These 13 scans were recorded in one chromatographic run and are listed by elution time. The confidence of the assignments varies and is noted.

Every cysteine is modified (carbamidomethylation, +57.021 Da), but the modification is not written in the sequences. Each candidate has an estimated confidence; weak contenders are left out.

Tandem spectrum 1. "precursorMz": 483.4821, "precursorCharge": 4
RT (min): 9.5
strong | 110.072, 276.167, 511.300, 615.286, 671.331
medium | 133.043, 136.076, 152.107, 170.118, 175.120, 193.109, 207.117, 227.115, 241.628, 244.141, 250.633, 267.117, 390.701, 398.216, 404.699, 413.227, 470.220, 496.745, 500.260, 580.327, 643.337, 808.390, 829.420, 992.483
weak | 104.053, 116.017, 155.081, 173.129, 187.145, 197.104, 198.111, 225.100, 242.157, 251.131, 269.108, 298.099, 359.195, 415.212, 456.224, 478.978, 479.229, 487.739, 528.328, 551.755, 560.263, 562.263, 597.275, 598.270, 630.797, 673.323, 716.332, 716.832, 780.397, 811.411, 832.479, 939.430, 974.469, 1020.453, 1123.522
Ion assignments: 175.120 -> y1 +R, 276.167 -> y2 +T, 413.227 -> y3 +H, 207.117 -> y3(2+), 500.260 -> y4 +S, 250.633 -> y4(2+), 615.286 -> y5 +D, 829.420 -> y6 +K[hydroxyisobutyryl], 415.212 -> y6(2+), 992.483 -> y7 +Y, 496.745 -> y7(2+), 1123.522 -> y8 +M, 562.263 -> y8(2+), 630.797 -> y9(2+) +H, 244.141 -> b2 +SR, 398.216 -> b4 +PG, 511.300 -> b5 +L, 671.331 -> b6 +C, 808.390 -> b7 +H, 404.699 -> b7(2+), 939.430 -> b8 +M, 470.220 -> b8(2+), 551.755 -> b9(2+) +Y, 716.332 -> b11(2+) +K[hydroxyisobutyryl]D, 198.111 -> y3-H2O(2+), 241.628 -> y4-H2O(2+), 597.275 -> y5-H2O, 811.411 -> y6-H2O, 974.469 -> y7-H2O, 487.739 -> y7-H2O(2+), 227.115 -> b2-NH3, 643.337 -> a6, 780.397 -> a7, 478.978 -> p-H2O(4+), 479.229 -> p-NH3(4+), 155.081 -> PG internal, 197.104 -> SH-CO internal, 225.100 -> SH internal, 269.108 -> HM internal, 298.099 -> CH internal, 104.053 -> Imm-M, 110.072 -> Imm-H, 133.043 -> Imm-C(cam), 136.076 -> Imm-Y, 716.832 -> b11(2+) 13C
Proposed sequence: SRPGLCHMYK[hydroxyisobutyryl]DSHTR
P(correct): 0.90
Competing matches: none
Mods: hydroxyisobutyrylation on K10
Calculated monoisotopic mass: 1929.8938 Da
Precursor neutral mass: 1929.899 Da

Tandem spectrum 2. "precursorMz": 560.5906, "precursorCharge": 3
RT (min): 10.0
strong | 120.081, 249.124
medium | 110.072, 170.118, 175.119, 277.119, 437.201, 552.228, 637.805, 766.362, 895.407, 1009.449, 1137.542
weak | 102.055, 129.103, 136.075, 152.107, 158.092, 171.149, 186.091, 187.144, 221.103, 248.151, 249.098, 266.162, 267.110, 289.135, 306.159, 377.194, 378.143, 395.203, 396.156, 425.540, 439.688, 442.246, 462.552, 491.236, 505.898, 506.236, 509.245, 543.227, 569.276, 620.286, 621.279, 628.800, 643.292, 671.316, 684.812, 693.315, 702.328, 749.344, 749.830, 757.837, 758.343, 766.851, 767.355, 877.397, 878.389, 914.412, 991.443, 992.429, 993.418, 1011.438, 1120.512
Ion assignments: 175.119 -> y1 +R, 306.159 -> y2 +M, 437.201 -> y3 +M, 552.228 -> y4 +D, 766.362 -> y5 +K[hydroxyisobutyryl], 895.407 -> y6 +E, 1009.449 -> y7 +N, 1137.542 -> y8 +K, 569.276 -> y8(2+), 637.805 -> y9(2+) +H, 425.540 -> y9(3+), 702.328 -> y10(2+) +E, 766.851 -> y11(2+) +E, 277.119 -> b2 +FE, 543.227 -> b4 +EH, 671.316 -> b5 +K, 914.412 -> b7 +NE, 158.092 -> y1-NH3, 289.135 -> y2-NH3, 877.397 -> y6-H2O, 439.688 -> y6-NH3(2+), 991.443 -> y7-H2O, 992.429 -> y7-NH3, 1120.512 -> y8-NH3, 628.800 -> y9-H2O(2+), 693.315 -> y10-H2O(2+), 757.837 -> y11-H2O(2+), 758.343 -> y11-NH3(2+), 767.355 -> b6-H2O, 249.124 -> a2, 249.098 -> EH-H2O internal, 266.162 -> HK internal, 267.110 -> EH internal, 377.194 -> EHK-H2O internal, 395.203 -> EHK internal, 509.245 -> EHKN internal, 102.055 -> Imm-E, 110.072 -> Imm-H, 120.081 -> Imm-F
Proposed sequence: FEEHKNEK[hydroxyisobutyryl]DMMR
P(correct): 0.90
Competing matches: none
Mods: hydroxyisobutyrylation on K8
Calculated monoisotopic mass: 1678.7443 Da
Precursor neutral mass: 1678.750 Da

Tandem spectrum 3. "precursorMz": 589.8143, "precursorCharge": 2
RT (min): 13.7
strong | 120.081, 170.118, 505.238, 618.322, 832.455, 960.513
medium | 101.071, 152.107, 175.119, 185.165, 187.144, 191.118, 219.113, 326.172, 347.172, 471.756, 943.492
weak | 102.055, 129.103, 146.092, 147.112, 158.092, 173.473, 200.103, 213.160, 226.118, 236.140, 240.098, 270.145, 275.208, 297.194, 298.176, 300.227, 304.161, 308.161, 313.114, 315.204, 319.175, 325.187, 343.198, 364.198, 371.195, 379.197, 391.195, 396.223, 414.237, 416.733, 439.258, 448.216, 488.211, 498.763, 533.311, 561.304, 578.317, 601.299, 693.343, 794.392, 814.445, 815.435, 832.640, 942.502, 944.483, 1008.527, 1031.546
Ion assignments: 175.119 -> y1 +R, 304.161 -> y2 +E, 391.195 -> y3 +S, 448.216 -> y4 +G, 505.238 -> y5 +G, 618.322 -> y6 +I, 832.455 -> y7 +K[hydroxyisobutyryl], 416.733 -> y7(2+), 960.513 -> y8 +Q, 1031.546 -> y9 +A, 219.113 -> b2 +FA, 347.172 -> b3 +Q, 561.304 -> b4 +K[hydroxyisobutyryl], 158.092 -> y1-NH3, 488.211 -> y5-NH3, 601.299 -> y6-NH3, 814.445 -> y7-H2O, 815.435 -> y7-NH3, 942.502 -> y8-H2O, 943.492 -> y8-NH3, 471.756 -> y8-H2O(2+), 191.118 -> a2, 319.175 -> a3, 533.311 -> a4, 200.103 -> AQ internal, 315.204 -> QK[hydroxyisobutyryl]-CO internal, 343.198 -> QK[hydroxyisobutyryl] internal, 414.237 -> AQK[hydroxyisobutyryl] internal, 101.071 -> Imm-Q, 102.055 -> Imm-E, 120.081 -> Imm-F
Proposed sequence: FAQK[hydroxyisobutyryl]IGGSER
P(correct): 0.90
Competing matches: none
Mods: hydroxyisobutyrylation on K4
Calculated monoisotopic mass: 1177.6091 Da
Precursor neutral mass: 1177.614 Da

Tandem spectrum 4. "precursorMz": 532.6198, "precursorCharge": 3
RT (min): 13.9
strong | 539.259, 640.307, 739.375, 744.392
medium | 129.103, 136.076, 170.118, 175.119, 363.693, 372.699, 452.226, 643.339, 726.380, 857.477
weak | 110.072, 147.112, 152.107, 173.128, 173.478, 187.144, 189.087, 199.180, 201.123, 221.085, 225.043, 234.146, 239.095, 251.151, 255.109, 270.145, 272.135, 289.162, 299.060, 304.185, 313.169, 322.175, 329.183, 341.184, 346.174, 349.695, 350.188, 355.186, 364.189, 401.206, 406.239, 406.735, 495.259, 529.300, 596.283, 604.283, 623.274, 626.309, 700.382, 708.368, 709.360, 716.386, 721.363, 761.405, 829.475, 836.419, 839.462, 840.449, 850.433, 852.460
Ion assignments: 175.119 -> y1 +R, 289.162 -> y2 +N, 452.226 -> y3 +Y, 539.259 -> y4 +S, 640.307 -> y5 +T, 739.375 -> y6 +V, 852.460 -> y7 +I, 529.300 -> b4, 643.339 -> b5 +N, 322.175 -> b5(2+), 744.392 -> b6 +T, 372.699 -> b6(2+), 857.477 -> b7 +I, 272.135 -> y2-NH3, 721.363 -> y6-H2O, 313.169 -> b5-H2O(2+), 726.380 -> b6-H2O, 363.693 -> b6-H2O(2+), 364.189 -> b6-NH3(2+), 839.462 -> b7-H2O, 840.449 -> b7-NH3, 829.475 -> a7, 173.128 -> VT-CO internal, 189.087 -> TS internal, 201.123 -> VT internal, 329.183 -> K[hydroxyisobutyryl]N internal, 401.206 -> GEK[hydroxyisobutyryl] internal, 136.076 -> Imm-Y
Proposed sequence: KGEK[hydroxyisobutyryl]NTIVTSYNR
P(correct): 0.80
Competing matches: K[hydroxyisobutyryl]GEKNTIVTSYNR - 0.10
Positional isomers that this scan does not fully resolve.
Precursor neutral mass: 1594.838 Da

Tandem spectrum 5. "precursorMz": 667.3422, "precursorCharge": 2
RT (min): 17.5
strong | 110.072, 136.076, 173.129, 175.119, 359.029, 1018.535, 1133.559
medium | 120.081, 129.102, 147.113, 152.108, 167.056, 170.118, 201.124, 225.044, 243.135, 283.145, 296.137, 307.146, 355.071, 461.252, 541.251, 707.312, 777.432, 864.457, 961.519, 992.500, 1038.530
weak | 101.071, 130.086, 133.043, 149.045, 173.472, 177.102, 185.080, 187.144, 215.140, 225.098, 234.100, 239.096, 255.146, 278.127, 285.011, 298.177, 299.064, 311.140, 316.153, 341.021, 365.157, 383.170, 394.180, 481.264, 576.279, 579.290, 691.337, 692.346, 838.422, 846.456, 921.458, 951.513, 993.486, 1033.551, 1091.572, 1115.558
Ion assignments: 175.119 -> y1 +R, 461.252 -> y4 +GTQ, 576.279 -> y5 +D, 707.312 -> y6 +M, 921.458 -> y7 +K[hydroxyisobutyryl], 992.500 -> y8 +A, 1091.572 -> y9 +V, 243.135 -> b2 +IE, 215.140 -> a2, 101.071 -> Imm-Q
Proposed sequence: IEVAK[hydroxyisobutyryl]MDGTQR
P(correct): 0.40
Competing matches: none
Precursor neutral mass: 1332.670 Da

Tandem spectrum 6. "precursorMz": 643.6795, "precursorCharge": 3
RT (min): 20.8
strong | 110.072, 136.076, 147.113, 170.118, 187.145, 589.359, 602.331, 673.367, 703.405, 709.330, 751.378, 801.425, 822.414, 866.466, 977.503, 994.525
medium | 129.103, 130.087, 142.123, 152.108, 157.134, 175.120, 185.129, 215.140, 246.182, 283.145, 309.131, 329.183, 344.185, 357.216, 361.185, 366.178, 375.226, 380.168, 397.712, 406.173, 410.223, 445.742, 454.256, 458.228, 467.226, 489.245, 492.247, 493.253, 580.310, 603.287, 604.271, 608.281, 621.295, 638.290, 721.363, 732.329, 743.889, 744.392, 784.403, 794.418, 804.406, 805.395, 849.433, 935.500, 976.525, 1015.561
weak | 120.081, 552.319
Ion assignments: 147.113 -> y1 +K, 246.182 -> y2 +V, 375.226 -> y3 +E, 589.359 -> y4 +K[hydroxyisobutyryl], 703.405 -> y5 +N, 866.466 -> y6 +Y, 994.525 -> y7 +Q, 743.889 -> y12(2+), 215.140 -> b2 +LT, 580.310 -> b5 +DIH, 751.378 -> b7 +GN, 822.414 -> b8 +A, 935.500 -> b9 +L, 129.103 -> y1-H2O, 130.087 -> y1-NH3, 357.216 -> y3-H2O, 849.433 -> y6-NH3, 977.503 -> y7-NH3, 804.406 -> b8-H2O, 805.395 -> b8-NH3, 187.145 -> a2, 552.319 -> a5, 794.418 -> a8, 157.134 -> AL-CO internal, 185.129 -> AL internal, 309.131 -> HGN internal, 329.183 -> NK[hydroxyisobutyryl] internal, 344.185 -> K[hydroxyisobutyryl]E internal, 366.178 -> DIH internal, 380.168 -> HGNA internal, 406.173 -> QYN internal, 458.228 -> NK[hydroxyisobutyryl]E internal, 467.226 -> TDIH internal, 492.247 -> YNK[hydroxyisobutyryl] internal, 621.295 -> YNK[hydroxyisobutyryl]E internal, 110.072 -> Imm-H, 136.076 -> Imm-Y, 744.392 -> y12(2+) 13C
Proposed sequence: LTDIHGNALQYNK[hydroxyisobutyryl]EVK
P(correct): 0.90
Competing matches: none
Mods: hydroxyisobutyrylation on K13
Calculated monoisotopic mass: 1928.0003 Da
Precursor neutral mass: 1928.017 Da

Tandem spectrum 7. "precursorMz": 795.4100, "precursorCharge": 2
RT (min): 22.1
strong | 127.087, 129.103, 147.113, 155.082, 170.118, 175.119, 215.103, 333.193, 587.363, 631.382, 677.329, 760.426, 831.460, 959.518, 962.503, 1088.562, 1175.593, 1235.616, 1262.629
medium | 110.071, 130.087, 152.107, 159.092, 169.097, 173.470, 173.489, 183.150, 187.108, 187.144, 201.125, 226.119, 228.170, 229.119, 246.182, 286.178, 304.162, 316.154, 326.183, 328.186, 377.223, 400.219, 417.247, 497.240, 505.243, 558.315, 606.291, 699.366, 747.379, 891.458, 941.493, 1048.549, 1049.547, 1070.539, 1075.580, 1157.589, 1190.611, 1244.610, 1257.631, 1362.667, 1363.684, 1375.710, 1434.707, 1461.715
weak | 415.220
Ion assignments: 147.113 -> y1 +K, 333.193 -> y2 +W, 505.243 -> y4 +GD, 606.291 -> y5 +T, 677.329 -> y6 +A, 891.458 -> y7 +K[hydroxyisobutyryl], 962.503 -> y8 +A, 1075.580 -> y9 +I, 1190.611 -> y10 +D, 1362.667 -> y12 +GD, 1461.715 -> y13 +V, 228.170 -> b2 +KV, 400.219 -> b4 +GD, 699.366 -> b7 +DIA, 1257.631 -> b12, 129.103 -> y1-H2O, 130.087 -> y1-NH3, 497.240 -> b5-H2O, 159.092 -> Imm-W
Proposed sequence: KVGDDIAK[hydroxyisobutyryl]ATGDWK
P(correct): 0.90
Competing matches: none
Mods: hydroxyisobutyrylation on K8
Calculated monoisotopic mass: 1588.8097 Da
Precursor neutral mass: 1588.805 Da

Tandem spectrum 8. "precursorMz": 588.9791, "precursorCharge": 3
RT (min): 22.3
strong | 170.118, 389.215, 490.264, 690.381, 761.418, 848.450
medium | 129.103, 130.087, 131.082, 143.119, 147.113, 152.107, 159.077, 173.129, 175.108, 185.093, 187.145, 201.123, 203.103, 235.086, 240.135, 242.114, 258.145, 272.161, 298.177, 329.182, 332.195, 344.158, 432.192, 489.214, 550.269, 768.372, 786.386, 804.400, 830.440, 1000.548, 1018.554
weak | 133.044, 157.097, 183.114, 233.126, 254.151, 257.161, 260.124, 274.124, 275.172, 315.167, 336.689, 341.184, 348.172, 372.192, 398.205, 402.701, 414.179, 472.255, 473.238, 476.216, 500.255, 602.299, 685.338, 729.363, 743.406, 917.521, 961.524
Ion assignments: 147.113 -> y1 +K, 275.172 -> y2 +Q, 332.195 -> y3 +G, 389.215 -> y4 +G, 490.264 -> y5 +T, 690.381 -> y7 +TV, 761.418 -> y8 +A, 848.450 -> y9 +S, 1018.554 -> y11 +GL, 203.103 -> b2 +TT, 476.216 -> b4 +IC, 804.400 -> b7 +GK[hydroxyisobutyryl]G, 402.701 -> b7(2+), 129.103 -> y1-H2O, 130.087 -> y1-NH3, 257.161 -> y2-H2O, 258.145 -> y2-NH3, 315.167 -> y3-NH3, 372.192 -> y4-NH3, 472.255 -> y5-H2O, 473.238 -> y5-NH3, 336.689 -> y7-H2O(2+), 743.406 -> y8-H2O, 830.440 -> y9-H2O, 1000.548 -> y11-H2O, 185.093 -> b2-H2O, 298.177 -> b3-H2O, 729.363 -> b6-H2O, 786.386 -> b7-H2O, 175.108 -> a2, 131.082 -> SA-CO internal, 159.077 -> SA internal, 173.129 -> LS-CO internal, 183.114 -> LS-H2O internal, 201.123 -> LS internal, 242.114 -> SAT-H2O internal, 260.124 -> SAT internal, 272.161 -> GK[hydroxyisobutyryl] internal, 274.124 -> IC internal, 329.182 -> GK[hydroxyisobutyryl]G internal, 344.158 -> TGGQ internal, 432.192 -> CGK[hydroxyisobutyryl] internal, 489.214 -> CGK[hydroxyisobutyryl]G internal, 133.044 -> Imm-C(cam)
Proposed sequence: TTICGK[hydroxyisobutyryl]GLSATVTGGQK
P(correct): 0.90
Competing matches: none
Mods: hydroxyisobutyrylation on K6
Calculated monoisotopic mass: 1763.9087 Da
Precursor neutral mass: 1763.915 Da

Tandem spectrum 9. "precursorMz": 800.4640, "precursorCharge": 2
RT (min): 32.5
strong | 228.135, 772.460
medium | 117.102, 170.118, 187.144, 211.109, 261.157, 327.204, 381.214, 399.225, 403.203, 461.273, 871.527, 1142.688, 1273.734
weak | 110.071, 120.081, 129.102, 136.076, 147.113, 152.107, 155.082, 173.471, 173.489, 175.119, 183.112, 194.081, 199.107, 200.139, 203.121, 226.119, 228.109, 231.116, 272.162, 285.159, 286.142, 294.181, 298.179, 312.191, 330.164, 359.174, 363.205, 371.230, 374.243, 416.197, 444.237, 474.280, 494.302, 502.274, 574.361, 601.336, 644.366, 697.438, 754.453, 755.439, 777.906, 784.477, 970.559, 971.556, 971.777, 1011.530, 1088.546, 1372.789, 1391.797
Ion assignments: 147.113 -> y1 +K, 261.157 -> y2 +N, 374.243 -> y3 +I, 461.273 -> y4 +S, 574.361 -> y5 +I, 772.460 -> y7 +PT, 871.527 -> y8 +V, 1142.688 -> y10 +GK[hydroxyisobutyryl], 1273.734 -> y11 +M, 1372.789 -> y12 +V, 228.135 -> b2 +VQ, 327.204 -> b3 +V, 129.102 -> y1-H2O, 754.453 -> y7-H2O, 755.439 -> y7-NH3, 211.109 -> b2-NH3, 200.139 -> a2, 199.107 -> PT internal, 203.121 -> VM-CO internal, 231.116 -> VM internal, 272.162 -> GK[hydroxyisobutyryl] internal, 294.181 -> PTI-H2O internal, 298.179 -> VPT internal, 312.191 -> PTI internal, 359.174 -> QVM internal, 371.230 -> GK[hydroxyisobutyryl]V internal, 399.225 -> PTIS internal, 403.203 -> MGK[hydroxyisobutyryl] internal, 416.197 -> QVMG internal, 502.274 -> VMGK[hydroxyisobutyryl] internal
Proposed sequence: VQVMGK[hydroxyisobutyryl]VPTISINK
P(correct): 0.90
Competing matches: none
Mods: hydroxyisobutyrylation on K6
Calculated monoisotopic mass: 1598.9066 Da
Precursor neutral mass: 1598.913 Da

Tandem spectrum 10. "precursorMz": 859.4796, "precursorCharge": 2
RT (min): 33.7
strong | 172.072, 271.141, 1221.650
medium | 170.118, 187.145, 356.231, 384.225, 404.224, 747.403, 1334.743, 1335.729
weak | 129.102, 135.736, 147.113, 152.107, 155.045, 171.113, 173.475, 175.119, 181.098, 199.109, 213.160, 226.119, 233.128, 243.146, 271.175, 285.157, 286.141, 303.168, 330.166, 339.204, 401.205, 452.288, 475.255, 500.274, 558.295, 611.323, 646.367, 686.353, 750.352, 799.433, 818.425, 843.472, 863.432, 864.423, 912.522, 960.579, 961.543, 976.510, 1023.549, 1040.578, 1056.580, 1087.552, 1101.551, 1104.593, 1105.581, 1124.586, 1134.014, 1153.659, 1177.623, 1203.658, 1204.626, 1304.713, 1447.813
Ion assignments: 175.119 -> y1 +R, 404.224 -> y4 +GTA, 747.403 -> y7 +TIE, 961.543 -> y8 +K[hydroxyisobutyryl], 1124.586 -> y9 +Y, 1221.650 -> y10 +P, 611.323 -> y10(2+), 1334.743 -> y11 +I, 1447.813 -> y12 +I, 172.072 -> b2 +GN, 271.141 -> b3 +V, 384.225 -> b4 +I, 1203.658 -> y10-H2O, 1204.626 -> y10-NH3, 155.045 -> b2-NH3, 243.146 -> a3, 356.231 -> a4, 213.160 -> VI internal, 401.205 -> TIEG internal, 475.255 -> PYK[hydroxyisobutyryl] internal
Proposed sequence: GNVIIPYK[hydroxyisobutyryl]TIEGTAR
P(correct): 0.90
Competing matches: none
Mods: hydroxyisobutyrylation on K8
Calculated monoisotopic mass: 1716.9410 Da
Precursor neutral mass: 1716.945 Da

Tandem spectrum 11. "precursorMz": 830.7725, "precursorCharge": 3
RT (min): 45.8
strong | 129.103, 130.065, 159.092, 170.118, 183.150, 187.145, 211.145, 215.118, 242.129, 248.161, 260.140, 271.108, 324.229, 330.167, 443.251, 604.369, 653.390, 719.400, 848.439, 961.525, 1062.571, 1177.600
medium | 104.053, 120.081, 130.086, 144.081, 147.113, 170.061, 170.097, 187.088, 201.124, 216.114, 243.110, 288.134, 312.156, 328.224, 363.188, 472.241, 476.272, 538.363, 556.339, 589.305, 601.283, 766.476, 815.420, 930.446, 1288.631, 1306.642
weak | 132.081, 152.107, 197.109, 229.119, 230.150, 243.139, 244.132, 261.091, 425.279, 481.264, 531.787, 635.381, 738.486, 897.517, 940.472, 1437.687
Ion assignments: 147.113 -> y1 +K, 248.161 -> y2 +T, 363.188 -> y3 +D, 476.272 -> y4 +L, 604.369 -> y5 +K, 719.400 -> y6 +D, 848.439 -> y7 +E, 961.525 -> y8 +I, 481.264 -> y8(2+), 1062.571 -> y9 +T, 531.787 -> y9(2+), 1177.600 -> y10 +D, 589.305 -> y10(2+), 1306.642 -> y11 +E, 1437.687 -> y12 +M, 940.472 -> y15(2+) +K[hydroxyisobutyryl]DI, 288.134 -> b2 +WT, 129.103 -> y1-H2O, 130.086 -> y1-NH3, 230.150 -> y2-H2O, 1288.631 -> y11-H2O, 260.140 -> a2, 312.156 -> DTI-H2O internal, 324.229 -> PII internal, 330.167 -> DTI internal, 425.279 -> TPII internal, 443.251 -> IK[hydroxyisobutyryl]D internal, 472.241 -> DKLD internal, 538.363 -> PIIK[hydroxyisobutyryl] internal, 556.339 -> IIK[hydroxyisobutyryl]D internal, 653.390 -> PIIK[hydroxyisobutyryl]D internal, 766.476 -> PIIK[hydroxyisobutyryl]DI internal, 104.053 -> Imm-M, 159.092 -> Imm-W
Proposed sequence: WTPIIK[hydroxyisobutyryl]DIMEDTIEDKLDTK
P(correct): 0.80
Competing matches: none
Precursor neutral mass: 2489.296 Da

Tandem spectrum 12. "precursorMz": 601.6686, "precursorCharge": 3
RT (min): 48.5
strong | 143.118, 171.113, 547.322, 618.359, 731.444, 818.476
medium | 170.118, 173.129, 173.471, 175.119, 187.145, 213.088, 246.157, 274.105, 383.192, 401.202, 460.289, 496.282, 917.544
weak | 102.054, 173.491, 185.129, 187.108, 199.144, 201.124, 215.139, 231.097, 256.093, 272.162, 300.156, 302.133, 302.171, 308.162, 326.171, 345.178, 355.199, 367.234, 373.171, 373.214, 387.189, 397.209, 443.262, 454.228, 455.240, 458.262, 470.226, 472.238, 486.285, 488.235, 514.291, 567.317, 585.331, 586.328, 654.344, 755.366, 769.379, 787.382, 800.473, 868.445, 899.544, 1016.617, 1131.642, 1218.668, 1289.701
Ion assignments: 175.119 -> y1 +R, 246.157 -> y2 +A, 460.289 -> y3 +K[hydroxyisobutyryl], 547.322 -> y4 +S, 618.359 -> y5 +A, 731.444 -> y6 +L, 818.476 -> y7 +S, 917.544 -> y8 +V, 1016.617 -> y9 +V, 1131.642 -> y10 +D, 1218.668 -> y11 +S, 1289.701 -> y12 +A, 171.113 -> b2 +GL, 300.156 -> b3 +E, 401.202 -> b4 +T, 514.291 -> b5 +I, 585.331 -> b6 +A, 787.382 -> b8 +SD, 443.262 -> y3-NH3, 800.473 -> y7-H2O, 899.544 -> y8-H2O, 383.192 -> b4-H2O, 496.282 -> b5-H2O, 567.317 -> b6-H2O, 654.344 -> b7-H2O, 769.379 -> b8-H2O, 868.445 -> b9-H2O, 143.118 -> a2, 272.162 -> a3, 173.129 -> SL-CO internal, 185.129 -> IA internal, 187.108 -> VS internal, 187.145 -> TI-CO internal, 199.144 -> VV internal, 201.124 -> SL internal, 213.088 -> ET-H2O internal, 215.139 -> TI internal, 231.097 -> ET internal, 256.093 -> ASD-H2O internal, 274.105 -> ASD internal, 302.133 -> SDV internal, 302.171 -> SK[hydroxyisobutyryl] internal, 373.171 -> ASDV internal, 387.189 -> IASD internal, 102.054 -> Imm-E
Proposed sequence: GLETIASDVVSLASK[hydroxyisobutyryl]AR
P(correct): 0.90
Competing matches: none
Mods: hydroxyisobutyrylation on K15
Calculated monoisotopic mass: 1801.9785 Da
Precursor neutral mass: 1801.984 Da

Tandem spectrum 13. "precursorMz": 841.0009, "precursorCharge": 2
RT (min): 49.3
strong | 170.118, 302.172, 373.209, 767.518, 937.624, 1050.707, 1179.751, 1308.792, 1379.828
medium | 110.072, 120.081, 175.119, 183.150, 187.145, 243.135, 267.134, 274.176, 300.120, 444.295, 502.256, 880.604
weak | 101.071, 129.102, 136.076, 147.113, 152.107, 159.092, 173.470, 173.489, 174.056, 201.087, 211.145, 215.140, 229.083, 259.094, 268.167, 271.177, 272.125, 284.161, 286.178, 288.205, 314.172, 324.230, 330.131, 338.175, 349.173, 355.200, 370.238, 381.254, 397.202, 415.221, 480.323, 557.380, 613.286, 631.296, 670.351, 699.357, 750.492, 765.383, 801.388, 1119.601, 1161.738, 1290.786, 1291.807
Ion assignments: 175.119 -> y1 +R, 288.205 -> y2 +L, 444.295 -> y4 +GV, 557.380 -> y5 +L, 767.518 -> y7 +PI, 880.604 -> y8 +L, 937.624 -> y9 +G, 1050.707 -> y10 +L, 1179.751 -> y11 +E, 1308.792 -> y12 +E, 1379.828 -> y13 +A, 302.172 -> b2 +SK[hydroxyisobutyryl], 373.209 -> b3 +A, 502.256 -> b4 +E, 631.296 -> b5 +E, 271.177 -> y2-NH3, 750.492 -> y7-NH3, 1161.738 -> y11-H2O, 1290.786 -> y12-H2O, 284.161 -> b2-H2O, 355.200 -> b3-H2O, 613.286 -> b5-H2O, 274.176 -> a2, 183.150 -> LP-CO internal, 201.087 -> AE internal, 211.145 -> LP internal, 215.140 -> EL-CO internal, 243.135 -> EL internal, 259.094 -> EE internal, 268.167 -> GLP internal, 286.178 -> K[hydroxyisobutyryl]A internal, 324.230 -> LPI internal, 330.131 -> AEE internal, 381.254 -> LGLP internal, 415.221 -> K[hydroxyisobutyryl]AE internal, 480.323 -> PILGV internal
Proposed sequence: SK[hydroxyisobutyryl]AEELGLPILGVLR
P(correct): 0.90
Competing matches: none
Mods: hydroxyisobutyrylation on K2
Calculated monoisotopic mass: 1679.9822 Da
Precursor neutral mass: 1679.987 Da

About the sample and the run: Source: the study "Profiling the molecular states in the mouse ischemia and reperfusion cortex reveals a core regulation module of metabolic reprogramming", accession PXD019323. Biological source: Mus musculus. Digested with trypsin. Fragmentation was carried out by HCD, with Q Exactive Plus as the instrument.